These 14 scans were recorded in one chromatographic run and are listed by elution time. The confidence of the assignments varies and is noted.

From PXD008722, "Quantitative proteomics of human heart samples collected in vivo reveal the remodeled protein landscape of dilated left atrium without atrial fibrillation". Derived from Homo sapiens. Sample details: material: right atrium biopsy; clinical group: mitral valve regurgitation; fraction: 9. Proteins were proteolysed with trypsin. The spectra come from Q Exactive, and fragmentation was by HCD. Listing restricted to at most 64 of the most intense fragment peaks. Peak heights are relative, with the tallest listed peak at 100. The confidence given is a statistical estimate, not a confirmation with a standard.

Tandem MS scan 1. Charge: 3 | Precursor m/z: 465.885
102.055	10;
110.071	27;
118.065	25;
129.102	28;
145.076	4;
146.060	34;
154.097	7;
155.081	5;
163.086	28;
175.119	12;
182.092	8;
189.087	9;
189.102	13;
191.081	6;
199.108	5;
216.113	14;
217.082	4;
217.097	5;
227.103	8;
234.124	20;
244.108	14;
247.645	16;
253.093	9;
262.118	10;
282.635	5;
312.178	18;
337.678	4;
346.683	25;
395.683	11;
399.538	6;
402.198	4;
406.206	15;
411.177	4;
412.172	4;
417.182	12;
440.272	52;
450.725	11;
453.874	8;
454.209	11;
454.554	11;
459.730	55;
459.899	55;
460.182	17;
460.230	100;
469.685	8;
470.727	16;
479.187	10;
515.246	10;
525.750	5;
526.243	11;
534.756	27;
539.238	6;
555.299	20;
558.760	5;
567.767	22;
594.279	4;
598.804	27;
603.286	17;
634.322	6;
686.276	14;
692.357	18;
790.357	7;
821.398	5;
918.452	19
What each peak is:
| m/z | ion |
|---|---|
| 440.272 | y3 +HRK |
| 555.299 | y4 +D |
| 692.357 | y5 +H |
| 346.683 | y5 2+ |
| 821.398 | y6 +E |
| 918.452 | y7 +P |
| 459.730 | y7 2+ |
| 567.767 | y9 2+ +SE |
| 603.286 | y10 2+ +A |
| 262.118 | b2 +W[Trp->Kynurenin]A |
| 129.102 | y1-H2O |
| 337.678 | y5-H2O 2+ |
| 402.198 | y6-H2O 2+ |
| 450.725 | y7-H2O 2+ |
| 515.246 | y8-H2O 2+ |
| 558.760 | y9-H2O 2+ |
| 594.279 | y10-H2O 2+ |
| 244.108 | b2-H2O |
| 460.182 | b4-H2O |
| 686.276 | b6-H2O |
| 412.172 | b7-H2O 2+ |
| 469.685 | b8-H2O 2+ |
| 163.086 | a1 |
| 234.124 | a2 |
| 189.087 | internal-SE-CO |
| 199.108 | internal-EP-CO |
| 217.082 | internal-SE |
| 227.103 | internal-EP |
| 253.093 | internal-HD |
| 479.187 | internal-PEHD |
| 102.055 | imm. E |
| 110.071 | imm. H |
Peptide matches: {"W[Trp->Kynurenin]ASEPEHDHRK": 0.90}
PTMs: oxidation to kynurenine on W1 | Calculated mass: 1394.6327 Da | Share of listed intensity explained: 49% | Cleavages seen: 7 of 10 | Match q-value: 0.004

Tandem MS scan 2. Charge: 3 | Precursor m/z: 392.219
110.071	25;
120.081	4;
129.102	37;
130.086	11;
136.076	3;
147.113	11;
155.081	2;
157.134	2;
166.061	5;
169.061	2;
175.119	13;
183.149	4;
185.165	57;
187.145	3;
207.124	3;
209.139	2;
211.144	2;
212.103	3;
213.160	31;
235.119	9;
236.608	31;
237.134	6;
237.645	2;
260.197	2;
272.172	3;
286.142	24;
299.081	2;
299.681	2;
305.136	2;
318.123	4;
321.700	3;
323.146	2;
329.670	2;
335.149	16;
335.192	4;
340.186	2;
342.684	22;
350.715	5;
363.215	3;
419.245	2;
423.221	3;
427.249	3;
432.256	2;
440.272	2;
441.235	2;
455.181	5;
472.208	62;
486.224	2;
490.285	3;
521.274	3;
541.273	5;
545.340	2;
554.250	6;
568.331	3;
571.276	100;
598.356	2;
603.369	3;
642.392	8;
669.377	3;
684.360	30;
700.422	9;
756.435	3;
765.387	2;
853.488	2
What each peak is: none made
Peptide matches: not identified

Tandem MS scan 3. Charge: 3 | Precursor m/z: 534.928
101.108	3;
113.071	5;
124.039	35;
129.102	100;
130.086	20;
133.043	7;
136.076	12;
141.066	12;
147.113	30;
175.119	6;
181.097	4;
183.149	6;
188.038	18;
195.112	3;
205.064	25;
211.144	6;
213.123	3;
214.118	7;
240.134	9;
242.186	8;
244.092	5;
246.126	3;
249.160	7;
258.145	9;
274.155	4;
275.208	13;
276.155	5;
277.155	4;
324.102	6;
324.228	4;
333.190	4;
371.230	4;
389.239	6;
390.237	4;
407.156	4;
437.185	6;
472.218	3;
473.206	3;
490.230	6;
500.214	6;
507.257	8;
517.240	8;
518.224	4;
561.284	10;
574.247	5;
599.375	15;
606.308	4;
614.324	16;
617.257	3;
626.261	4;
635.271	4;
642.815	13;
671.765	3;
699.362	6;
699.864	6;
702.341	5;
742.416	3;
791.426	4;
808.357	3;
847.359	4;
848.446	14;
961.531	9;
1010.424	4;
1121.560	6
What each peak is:
| m/z | ion |
|---|---|
| 147.113 | y1 +K |
| 275.208 | y2 +K |
| 390.237 | y3 +D |
| 606.308 | y5 +TD |
| 791.426 | y7 +GK |
| 848.446 | y8 +G |
| 961.531 | y9 +L |
| 1121.560 | y10 +C[Carbamidomethyl] |
| 561.284 | y10 2+ |
| 642.815 | y11 2+ +Y |
| 699.362 | y12 2+ +I |
| 205.064 | b2 +GM[Oxidation] |
| 129.102 | y1-H2O |
| 130.086 | y1-NH3 |
| 141.066 | b2-CH4SO |
| 437.185 | internal-IYC[Carbamidomethyl] |
| 101.108 | imm. K |
| 133.043 | imm. C(cam) |
| 136.076 | imm. Y |
| 699.864 | y12 2+ isotope |
Peptide matches: {"GM[Oxidation]IYC[Carbamidomethyl]LGGKTDDKK as its M+1 isotope": 0.99}
PTMs: oxidation on M2 and carbamidomethylation on C5 | Calculated mass: 1600.7589 Da | Share of listed intensity explained: 52% | Cleavages seen: 10 of 13 | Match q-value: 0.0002

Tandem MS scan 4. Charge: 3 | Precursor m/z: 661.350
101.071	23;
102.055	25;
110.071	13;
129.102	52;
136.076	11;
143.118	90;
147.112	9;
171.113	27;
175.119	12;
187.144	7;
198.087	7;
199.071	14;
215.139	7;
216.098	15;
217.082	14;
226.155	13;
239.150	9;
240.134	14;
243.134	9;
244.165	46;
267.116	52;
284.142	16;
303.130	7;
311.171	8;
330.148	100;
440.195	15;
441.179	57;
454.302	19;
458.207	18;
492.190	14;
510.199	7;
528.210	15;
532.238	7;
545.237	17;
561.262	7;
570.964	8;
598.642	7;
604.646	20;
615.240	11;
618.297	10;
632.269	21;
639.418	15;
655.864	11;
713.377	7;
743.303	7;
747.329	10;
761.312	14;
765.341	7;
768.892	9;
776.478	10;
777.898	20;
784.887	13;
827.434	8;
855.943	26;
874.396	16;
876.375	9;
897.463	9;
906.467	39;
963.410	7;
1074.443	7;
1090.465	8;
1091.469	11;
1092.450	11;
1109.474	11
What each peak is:
| m/z | ion |
|---|---|
| 147.112 | y1 +K |
| 244.165 | y2 +P |
| 454.302 | y4 +PL |
| 639.418 | y6 +GK |
| 776.478 | y7 +H |
| 655.864 | y11 2+ |
| 713.377 | y12 2+ +D |
| 777.898 | y13 2+ +E |
| 827.434 | y14 2+ +V |
| 855.943 | y15 2+ +G |
| 570.964 | y15 3+ |
| 906.467 | y16 2+ +T |
| 604.646 | y16 3+ |
| 171.113 | b2 +GI |
| 129.102 | y1-H2O |
| 226.155 | y2-H2O |
| 768.892 | y13-H2O 2+ |
| 897.463 | y16-H2O 2+ |
| 311.171 | b4-H2O |
| 143.118 | a2 |
| 102.055 | imm. E |
| 110.071 | imm. H |
Peptide matches: {"GITGVEDKESW[Trp->Kynurenin]HGKPLPK": 0.85}
PTMs: oxidation to kynurenine on W11 | Calculated mass: 1981.0269 Da | Share of listed intensity explained: 43% | Cleavages seen: 11 of 17 | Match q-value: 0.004

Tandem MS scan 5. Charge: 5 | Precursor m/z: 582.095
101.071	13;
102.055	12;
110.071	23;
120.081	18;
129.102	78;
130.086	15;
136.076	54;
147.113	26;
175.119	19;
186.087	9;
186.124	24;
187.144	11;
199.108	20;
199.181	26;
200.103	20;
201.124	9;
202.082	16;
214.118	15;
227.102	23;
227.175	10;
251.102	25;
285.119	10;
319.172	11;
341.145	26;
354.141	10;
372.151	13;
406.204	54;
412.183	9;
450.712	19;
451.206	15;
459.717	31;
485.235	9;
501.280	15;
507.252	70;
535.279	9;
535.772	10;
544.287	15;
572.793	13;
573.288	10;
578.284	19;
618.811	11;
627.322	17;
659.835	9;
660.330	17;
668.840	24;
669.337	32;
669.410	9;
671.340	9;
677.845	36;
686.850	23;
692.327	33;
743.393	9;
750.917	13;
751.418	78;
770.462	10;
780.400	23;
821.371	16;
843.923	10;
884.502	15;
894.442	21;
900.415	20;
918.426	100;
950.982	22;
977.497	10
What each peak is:
| m/z | ion |
|---|---|
| 175.119 | y1 +R |
| 319.172 | y3 +SG |
| 406.204 | y4 +S |
| 507.252 | y5 +T |
| 578.284 | y6 +A |
| 692.327 | y7 +N |
| 821.371 | y8 +E |
| 918.426 | y9 +P |
| 459.717 | y9 2+ |
| 544.287 | b10 2+ |
| 686.850 | b13 2+ +PST |
| 743.393 | b14 2+ +I |
| 843.923 | b16 2+ +SN |
| 900.415 | y9-H2O |
| 450.712 | y9-H2O 2+ |
| 451.206 | y9-NH3 2+ |
| 120.081 | b2-H2O 2+ |
| 535.279 | b10-H2O 2+ |
| 535.772 | b10-NH3 2+ |
| 627.322 | b12-H2O 2+ |
| 677.845 | b13-H2O 2+ |
| 101.071 | a1 |
| 186.087 | internal-NA |
| 199.108 | internal-PE-CO |
| 201.124 | internal-IS |
| 202.082 | internal-SN |
| 227.102 | internal-PE |
| 341.145 | internal-PEN |
| 412.183 | internal-PENA |
| 102.055 | imm. E |
| 110.071 | imm. H |
Peptide matches: {"QKTHVHIGEGPSTISNSTIPENATSSGR as its M+1 isotope": 0.90}
PTMs: none | Calculated mass: 2904.4326 Da | Share of listed intensity explained: 51% | Cleavages seen: 12 of 27 | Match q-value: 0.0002

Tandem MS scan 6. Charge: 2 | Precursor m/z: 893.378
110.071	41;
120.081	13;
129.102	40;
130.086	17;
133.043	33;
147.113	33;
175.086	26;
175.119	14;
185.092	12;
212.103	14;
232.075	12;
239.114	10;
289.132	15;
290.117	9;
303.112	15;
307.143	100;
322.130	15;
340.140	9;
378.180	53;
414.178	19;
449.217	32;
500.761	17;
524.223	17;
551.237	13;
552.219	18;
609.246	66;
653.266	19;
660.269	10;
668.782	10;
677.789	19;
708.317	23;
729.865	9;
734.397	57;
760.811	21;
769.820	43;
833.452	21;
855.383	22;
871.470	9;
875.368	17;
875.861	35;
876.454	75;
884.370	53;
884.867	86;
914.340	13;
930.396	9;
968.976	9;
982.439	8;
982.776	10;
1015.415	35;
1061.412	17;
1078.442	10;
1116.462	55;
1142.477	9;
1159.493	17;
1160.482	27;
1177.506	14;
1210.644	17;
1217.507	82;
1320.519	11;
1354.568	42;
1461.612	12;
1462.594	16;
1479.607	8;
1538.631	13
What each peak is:
| m/z | ion |
|---|---|
| 147.113 | y1 +K |
| 307.143 | y2 +C[Carbamidomethyl] |
| 378.180 | y3 +A |
| 449.217 | y4 +A |
| 609.246 | y5 +C[Carbamidomethyl] |
| 708.317 | y6 +V |
| 855.383 | y7 +F |
| 1015.415 | y8 +C[Carbamidomethyl] |
| 1116.462 | y9 +T |
| 1217.507 | y10 +T |
| 1354.568 | y11 +H |
| 677.789 | y11 2+ |
| 1078.442 | b8 |
| 1177.506 | b9 +V |
| 1479.607 | b12 +C[Carbamidomethyl]AA |
| 129.102 | y1-H2O |
| 130.086 | y1-NH3 |
| 289.132 | y2-H2O |
| 290.117 | y2-NH3 |
| 668.782 | y11-H2O 2+ |
| 1538.631 | y12-H2O |
| 769.820 | y12-H2O 2+ |
| 212.103 | b2-H2O |
| 414.178 | b3-H2O |
| 551.237 | b4-H2O |
| 552.219 | b4-NH3 |
| 653.266 | b5-NH3 |
| 914.340 | b7-NH3 |
| 1061.412 | b8-NH3 |
| 1159.493 | b9-H2O |
| 1160.482 | b9-NH3 |
| 1320.519 | b10-NH3 |
| 660.269 | b10-H2O 2+ |
| 1461.612 | b12-H2O |
| 1462.594 | b12-NH3 |
| 884.370 | precursor-H2O 2+ |
| 884.867 | precursor-NH3 2+ |
| 232.075 | internal-C[Carbamidomethyl]A |
| 239.114 | internal-HT |
| 303.112 | internal-C[Carbamidomethyl]AA |
| 340.140 | internal-W[Oxidation]H |
| 110.071 | imm. H |
| 120.081 | imm. F |
| 133.043 | imm. C(cam) |
Peptide matches: {"QTW[Oxidation]HTTC[Carbamidomethyl]FVC[Carbamidomethyl]AAC[Carbamidomethyl]K": 0.75}

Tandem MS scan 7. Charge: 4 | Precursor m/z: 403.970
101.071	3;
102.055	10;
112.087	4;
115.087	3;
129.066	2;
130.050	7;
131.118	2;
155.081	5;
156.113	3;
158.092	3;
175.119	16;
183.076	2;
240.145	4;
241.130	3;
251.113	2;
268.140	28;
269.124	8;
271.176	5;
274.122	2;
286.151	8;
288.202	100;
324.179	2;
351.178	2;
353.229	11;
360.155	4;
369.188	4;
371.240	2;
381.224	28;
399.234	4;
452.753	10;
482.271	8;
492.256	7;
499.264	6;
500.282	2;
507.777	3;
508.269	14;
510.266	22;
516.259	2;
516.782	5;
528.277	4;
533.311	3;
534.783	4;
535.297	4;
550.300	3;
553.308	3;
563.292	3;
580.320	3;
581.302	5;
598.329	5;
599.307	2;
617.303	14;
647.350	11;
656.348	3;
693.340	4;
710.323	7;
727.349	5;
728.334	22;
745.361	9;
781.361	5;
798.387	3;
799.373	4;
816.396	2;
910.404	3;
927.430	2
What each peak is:
| m/z | ion |
|---|---|
| 175.119 | y1 +R |
| 288.202 | y2 +I |
| 550.300 | y4 +FD |
| 647.350 | y5 +P |
| 324.179 | y5 2+ |
| 452.753 | y7 2+ +TR |
| 516.782 | y8 2+ +Q |
| 286.151 | b2 +ER |
| 399.234 | b3 +L |
| 510.266 | b4 +E[Dehydrated] |
| 581.302 | b5 +A |
| 158.092 | y1-NH3 |
| 271.176 | y2-NH3 |
| 507.777 | y8-H2O 2+ |
| 508.269 | y8-NH3 2+ |
| 599.307 | y10-NH3 2+ |
| 268.140 | b2-H2O |
| 269.124 | b2-NH3 |
| 381.224 | b3-H2O |
| 492.256 | b4-H2O |
| 563.292 | b5-H2O |
| 102.055 | a1 |
| 371.240 | a3 |
| 482.271 | a4 |
| 553.308 | a5 |
| 155.081 | internal-E[Dehydrated]A-CO |
| 183.076 | internal-E[Dehydrated]A |
| 360.155 | internal-PFD |
| 516.259 | internal-RPFD |
| 101.071 | imm. Q |
| 112.087 | imm. R-NH3 |
Peptide matches: {"ERLE[Dehydrated]AQTRPFDIR": 0.85}
PTMs: dehydration on E4 | Calculated mass: 1611.8481 Da | Share of listed intensity explained: 67% | Cleavages seen: 9 of 12 | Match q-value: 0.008

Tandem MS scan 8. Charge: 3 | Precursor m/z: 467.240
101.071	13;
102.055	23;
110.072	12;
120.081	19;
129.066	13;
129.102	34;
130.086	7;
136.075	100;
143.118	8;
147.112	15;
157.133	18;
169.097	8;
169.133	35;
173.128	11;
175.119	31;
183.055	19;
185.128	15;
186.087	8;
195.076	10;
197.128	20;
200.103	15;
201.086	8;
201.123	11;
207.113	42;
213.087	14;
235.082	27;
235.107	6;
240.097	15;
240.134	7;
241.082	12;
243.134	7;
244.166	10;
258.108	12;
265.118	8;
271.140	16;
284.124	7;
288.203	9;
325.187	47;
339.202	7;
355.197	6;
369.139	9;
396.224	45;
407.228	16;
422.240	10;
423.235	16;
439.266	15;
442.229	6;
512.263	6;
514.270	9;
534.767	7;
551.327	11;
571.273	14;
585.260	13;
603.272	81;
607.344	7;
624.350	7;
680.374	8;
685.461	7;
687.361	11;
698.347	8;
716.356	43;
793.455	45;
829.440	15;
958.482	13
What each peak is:
| m/z | ion |
|---|---|
| 175.119 | y1 +R |
| 603.272 | y5 |
| 716.356 | y6 +I |
| 829.440 | y7 +L |
| 958.482 | y8 +E |
| 185.128 | b2 +LA |
| 442.229 | b4 +EQ |
| 571.273 | b5 +E |
| 585.260 | y5-H2O |
| 698.347 | y6-H2O |
| 534.767 | y9-H2O 2+ |
| 157.133 | a2 |
| 101.071 | imm. Q |
| 102.055 | imm. E |
Peptide matches: {"LAEQELIET[Dehydrated]SER": 0.40, "LAEQELIETS[Dehydrated]ER": 0.30, "LAEQELIETSE[Dehydrated]R": 0.10, "LAEQELIE[Dehydrated]TSER": 0.10}

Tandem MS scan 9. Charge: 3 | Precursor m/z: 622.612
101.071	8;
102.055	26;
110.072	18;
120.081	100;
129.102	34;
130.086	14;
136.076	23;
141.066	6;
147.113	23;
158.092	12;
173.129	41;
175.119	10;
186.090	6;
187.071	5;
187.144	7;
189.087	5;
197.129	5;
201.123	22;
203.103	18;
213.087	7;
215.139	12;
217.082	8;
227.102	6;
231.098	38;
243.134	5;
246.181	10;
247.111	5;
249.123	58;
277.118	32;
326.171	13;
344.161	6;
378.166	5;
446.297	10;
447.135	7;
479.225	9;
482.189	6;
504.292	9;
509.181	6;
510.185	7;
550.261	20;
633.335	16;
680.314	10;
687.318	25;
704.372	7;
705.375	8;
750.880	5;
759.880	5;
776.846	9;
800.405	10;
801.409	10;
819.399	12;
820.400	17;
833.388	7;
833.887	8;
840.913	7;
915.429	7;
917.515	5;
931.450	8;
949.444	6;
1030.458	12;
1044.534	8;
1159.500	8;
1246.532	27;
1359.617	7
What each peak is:
| m/z | ion |
|---|---|
| 147.113 | y1 +K |
| 479.225 | y3 +NW[Dioxidation] |
| 550.261 | y4 +A |
| 687.318 | y5 +H |
| 344.161 | y5 2+ |
| 800.405 | y6 +I |
| 915.429 | y7 +D |
| 1030.458 | y8 +D |
| 1159.500 | y9 +E |
| 1246.532 | y10 +S |
| 1359.617 | y11 +I |
| 680.314 | y11 2+ |
| 277.118 | b2 +FE |
| 378.166 | b3 +T |
| 129.102 | y1-H2O |
| 130.086 | y1-NH3 |
| 249.123 | a2 |
| 173.129 | internal-IS-CO |
| 189.087 | internal-SE-CO |
| 201.123 | internal-IS |
| 203.103 | internal-ET-CO |
| 213.087 | internal-ET-H2O |
| 215.139 | internal-EI-CO |
| 217.082 | internal-SE |
| 231.098 | internal-ET |
| 243.134 | internal-EI |
| 447.135 | internal-SEDD |
| 102.055 | imm. E |
| 110.072 | imm. H |
| 120.081 | imm. F |
| 801.409 | y6 isotope |
Peptide matches: {"FETEISEDDIHANW[Dioxidation]K": 0.90}
PTMs: dioxidation on W14 | Calculated mass: 1864.8115 Da | Share of listed intensity explained: 69% | Cleavages seen: 12 of 14 | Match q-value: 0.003

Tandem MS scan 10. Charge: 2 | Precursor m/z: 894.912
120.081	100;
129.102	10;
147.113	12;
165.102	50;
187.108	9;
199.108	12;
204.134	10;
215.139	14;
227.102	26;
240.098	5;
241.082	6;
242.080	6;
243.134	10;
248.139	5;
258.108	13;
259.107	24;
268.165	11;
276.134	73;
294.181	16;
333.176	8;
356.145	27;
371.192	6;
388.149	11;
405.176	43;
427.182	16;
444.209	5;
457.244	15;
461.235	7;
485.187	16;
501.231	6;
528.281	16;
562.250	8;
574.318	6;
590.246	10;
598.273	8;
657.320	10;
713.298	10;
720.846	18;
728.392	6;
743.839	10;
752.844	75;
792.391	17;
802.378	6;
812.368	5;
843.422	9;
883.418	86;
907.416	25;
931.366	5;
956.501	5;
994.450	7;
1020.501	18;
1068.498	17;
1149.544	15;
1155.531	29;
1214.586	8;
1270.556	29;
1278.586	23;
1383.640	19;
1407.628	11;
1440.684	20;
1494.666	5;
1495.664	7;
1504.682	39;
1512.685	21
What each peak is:
| m/z | ion |
|---|---|
| 147.113 | y1 +K |
| 294.181 | y2 +F |
| 457.244 | y3 +Y |
| 528.281 | y4 +A |
| 657.320 | y5 +E |
| 883.418 | y7 +PE |
| 1068.498 | y9 +GQ |
| 1155.531 | y10 +S |
| 1270.556 | y11 +D |
| 1383.640 | y12 +L |
| 1512.685 | y13 +E |
| 276.134 | b2 +FQ |
| 405.176 | b3 +E |
| 129.102 | y1-H2O |
| 994.450 | y8-NH3 |
| 1495.664 | y13-NH3 |
| 812.368 | y14-NH3 2+ |
| 259.107 | b2-NH3 |
| 388.149 | b3-NH3 |
| 501.231 | b4-NH3 |
| 248.139 | a2 |
| 199.108 | internal-PE-CO |
| 215.139 | internal-EL-CO |
| 227.102 | internal-PE |
| 240.098 | internal-QE-H2O |
| 243.134 | internal-EL |
| 258.108 | internal-QE |
| 356.145 | internal-PEE |
| 371.192 | internal-QEL |
| 427.182 | internal-PEEA |
| 590.246 | internal-PEEAY |
| 120.081 | imm. F |
Peptide matches: {"FQELDSGQPEEAYFK as its M+1 isotope": 0.99}
PTMs: none | Calculated mass: 1786.8050 Da | Share of listed intensity explained: 59% | Cleavages seen: 11 of 14 | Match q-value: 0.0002

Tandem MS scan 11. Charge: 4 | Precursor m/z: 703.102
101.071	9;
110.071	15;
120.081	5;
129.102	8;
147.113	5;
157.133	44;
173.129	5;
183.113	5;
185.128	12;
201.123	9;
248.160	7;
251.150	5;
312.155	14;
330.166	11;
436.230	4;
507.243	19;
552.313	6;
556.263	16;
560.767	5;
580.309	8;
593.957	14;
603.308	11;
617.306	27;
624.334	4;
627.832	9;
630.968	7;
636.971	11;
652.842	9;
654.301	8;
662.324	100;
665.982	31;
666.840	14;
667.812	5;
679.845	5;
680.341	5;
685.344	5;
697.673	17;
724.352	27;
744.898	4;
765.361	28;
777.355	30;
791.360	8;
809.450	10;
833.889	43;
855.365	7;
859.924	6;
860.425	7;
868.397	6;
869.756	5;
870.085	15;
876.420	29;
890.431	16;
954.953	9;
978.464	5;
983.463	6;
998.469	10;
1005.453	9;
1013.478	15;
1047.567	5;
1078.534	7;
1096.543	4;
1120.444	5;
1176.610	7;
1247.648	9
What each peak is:
| m/z | ion |
|---|---|
| 147.113 | y1 +K |
| 248.160 | y2 +T |
| 1047.567 | y9 |
| 1176.610 | y10 +E |
| 1247.648 | y11 +A |
| 744.898 | y13 2+ +LQ |
| 859.924 | y15 2+ +DD |
| 685.344 | y24 4+ |
| 185.128 | b2 +AL |
| 978.464 | b9 |
| 129.102 | y1-H2O |
| 679.845 | y12-NH3 2+ |
| 157.133 | a2 |
| 101.071 | imm. Q |
| 110.071 | imm. H |
| 680.341 | y12-NH3 2+ isotope |
| 860.425 | y15 2+ isotope |
Peptide matches: {"ALQEAHQQ[Deamidated]ALDDLQAEEDKVNTLTK": 0.35, "ALQEAHQ[Deamidated]QALDDLQAEEDKVNTLTK": 0.30, "ALQ[Deamidated]EAHQQALDDLQAEEDKVNTLTK": 0.20}

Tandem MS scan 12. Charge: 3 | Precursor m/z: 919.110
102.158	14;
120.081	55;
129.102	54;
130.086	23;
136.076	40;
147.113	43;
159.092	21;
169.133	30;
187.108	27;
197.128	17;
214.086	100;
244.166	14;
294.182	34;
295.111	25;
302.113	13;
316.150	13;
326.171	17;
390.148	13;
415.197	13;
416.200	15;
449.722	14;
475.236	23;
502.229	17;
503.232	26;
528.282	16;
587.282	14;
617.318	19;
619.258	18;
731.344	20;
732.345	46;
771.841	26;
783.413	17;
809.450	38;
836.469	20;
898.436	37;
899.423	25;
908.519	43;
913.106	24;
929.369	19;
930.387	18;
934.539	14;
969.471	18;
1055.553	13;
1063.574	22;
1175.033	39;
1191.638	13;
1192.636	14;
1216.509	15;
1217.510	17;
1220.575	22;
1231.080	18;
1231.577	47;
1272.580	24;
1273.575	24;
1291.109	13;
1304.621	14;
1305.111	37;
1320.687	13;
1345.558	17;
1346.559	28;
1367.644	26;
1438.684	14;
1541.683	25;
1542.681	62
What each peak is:
| m/z | ion |
|---|---|
| 147.113 | y1 +K |
| 294.182 | y2 +F |
| 934.539 | y7 |
| 1063.574 | y8 +E |
| 1191.638 | y9 +Q |
| 1320.687 | y10 +Q[Deamidated] |
| 587.282 | b6 |
| 783.413 | b8 +PV |
| 898.436 | b9 +D |
| 449.722 | b9 2+ |
| 969.471 | b10 +A |
| 1272.580 | b13 +SSE |
| 1175.033 | b21 2+ |
| 1231.577 | b22 2+ +L |
| 1305.111 | b23 2+ +F |
| 129.102 | y1-H2O |
| 130.086 | y1-NH3 |
| 1291.109 | y23-H2O 2+ |
| 913.106 | precursor-H2O 3+ |
| 415.197 | internal-ERE |
| 528.282 | internal-ELER |
| 120.081 | imm. F |
| 136.076 | imm. Y |
| 1192.636 | y9 isotope |
| 1273.575 | b13 isotope |
Peptide matches: {"RQTSGGPVDASSEYQ[Deamidated]QELERELFK": 0.80, "RQTSGGPVDASSEYQQ[Deamidated]ELERELFK": 0.20}

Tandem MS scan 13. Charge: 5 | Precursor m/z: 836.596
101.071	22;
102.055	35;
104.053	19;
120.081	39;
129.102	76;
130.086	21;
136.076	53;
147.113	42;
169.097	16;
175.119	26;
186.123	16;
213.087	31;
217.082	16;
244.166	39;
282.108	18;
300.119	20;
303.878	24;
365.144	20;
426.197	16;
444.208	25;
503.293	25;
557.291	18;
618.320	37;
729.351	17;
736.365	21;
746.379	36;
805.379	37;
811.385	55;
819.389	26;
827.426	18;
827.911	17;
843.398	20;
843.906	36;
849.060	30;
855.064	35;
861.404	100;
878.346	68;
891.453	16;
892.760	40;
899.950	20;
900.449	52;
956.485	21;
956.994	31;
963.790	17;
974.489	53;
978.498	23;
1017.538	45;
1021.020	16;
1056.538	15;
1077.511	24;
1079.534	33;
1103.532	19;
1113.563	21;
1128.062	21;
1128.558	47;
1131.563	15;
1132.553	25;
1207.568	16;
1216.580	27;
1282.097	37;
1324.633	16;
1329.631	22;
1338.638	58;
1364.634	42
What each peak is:
| m/z | ion |
|---|---|
| 175.119 | y1 +R |
| 503.293 | y4 +TIN |
| 618.320 | y5 +D |
| 746.379 | y6 +Q |
| 861.404 | y7 +D |
| 974.489 | y8 +I |
| 1103.532 | y9 +E |
| 1216.580 | b21 2+ |
| 811.385 | b21 3+ |
| 1282.097 | b22 2+ +M |
| 855.064 | b22 3+ |
| 1338.638 | b23 2+ +L |
| 892.760 | b23 3+ |
| 729.351 | y6-NH3 |
| 843.398 | y7-H2O |
| 956.485 | y8-H2O |
| 1364.634 | y23-NH3 2+ |
| 1207.568 | b21-H2O 2+ |
| 1329.631 | b23-H2O 2+ |
| 102.055 | a1 |
| 213.087 | internal-PD |
| 217.082 | internal-DT |
| 282.108 | internal-PDS-H2O |
| 300.119 | internal-PDS |
| 444.208 | internal-DTIN |
| 101.071 | imm. Q |
| 104.053 | imm. M |
| 136.076 | imm. Y |
Peptide matches: {"EQGLRDIASTPHELYRN[Deamidated]DYATMLPDSTEIDQDTINR": 0.20, "EQ[Deamidated]GLRDIASTPHELYRNDYATMLPDSTEIDQDTINR": 0.10, "EQGLR[Deamidated]DIASTPHELYRNDYATMLPDSTEIDQDTINR": 0.05}

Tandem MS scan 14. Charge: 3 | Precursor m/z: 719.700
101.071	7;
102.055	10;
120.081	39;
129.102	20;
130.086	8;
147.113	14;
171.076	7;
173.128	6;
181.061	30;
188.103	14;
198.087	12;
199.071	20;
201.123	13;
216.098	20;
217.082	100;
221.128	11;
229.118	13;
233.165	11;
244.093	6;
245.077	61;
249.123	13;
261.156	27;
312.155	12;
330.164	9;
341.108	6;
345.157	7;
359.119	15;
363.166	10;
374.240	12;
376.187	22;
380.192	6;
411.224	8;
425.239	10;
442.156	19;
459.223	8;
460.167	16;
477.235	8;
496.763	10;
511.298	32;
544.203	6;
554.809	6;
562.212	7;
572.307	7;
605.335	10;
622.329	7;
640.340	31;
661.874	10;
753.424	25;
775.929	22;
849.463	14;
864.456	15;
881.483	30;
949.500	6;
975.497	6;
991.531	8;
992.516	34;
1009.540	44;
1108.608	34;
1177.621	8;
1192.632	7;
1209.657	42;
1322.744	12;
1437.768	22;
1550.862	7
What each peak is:
| m/z | ion |
|---|---|
| 147.113 | y1 +K |
| 261.156 | y2 +N |
| 374.240 | y3 +L |
| 511.298 | y4 +H |
| 640.340 | y5 +E |
| 753.424 | y6 +I |
| 881.483 | y7 +Q |
| 1009.540 | y8 +Q |
| 1108.608 | y9 +V |
| 554.809 | y9 2+ |
| 1209.657 | y10 +T |
| 605.335 | y10 2+ |
| 1322.744 | y11 +L |
| 661.874 | y11 2+ |
| 1437.768 | y12 +D |
| 1550.862 | y13 +L |
| 775.929 | y13 2+ |
| 849.463 | y14 2+ +F |
| 245.077 | b2 +N[Deamidated]E |
| 359.119 | b3 +N |
| 460.167 | b4 +T |
| 129.102 | y1-H2O |
| 130.086 | y1-NH3 |
| 622.329 | y5-H2O |
| 864.456 | y7-NH3 |
| 991.531 | y8-H2O |
| 992.516 | y8-NH3 |
| 496.763 | y8-NH3 2+ |
| 1192.632 | y10-NH3 |
| 341.108 | b3-H2O |
| 442.156 | b4-H2O |
| 217.082 | a2 |
| 173.128 | internal-TV-CO |
| 188.103 | internal-NT-CO |
| 198.087 | internal-NT-H2O |
| 201.123 | internal-TV |
| 216.098 | internal-NT |
| 221.128 | internal-TF-CO |
| 229.118 | internal-LD |
| 244.093 | internal-EN |
| 249.123 | internal-TF |
| 312.155 | internal-DLT-H2O |
| 330.164 | internal-DLT |
| 345.157 | internal-NTF-H2O |
| 363.166 | internal-NTF |
| 376.187 | internal-FLD |
| 380.192 | internal-IEH |
| 477.235 | internal-TFLD |
| 101.071 | imm. Q |
| 102.055 | imm. E |
| 120.081 | imm. F |
Peptide matches: {"N[Deamidated]ENTFLDLTVQQIEHLNK": 0.85, "NEN[Deamidated]TFLDLTVQQIEHLNK": 0.15}
PTMs: deamidation on N1 | Calculated mass: 2156.0750 Da | Share of listed intensity explained: 88% | Cleavages seen: 16 of 17 | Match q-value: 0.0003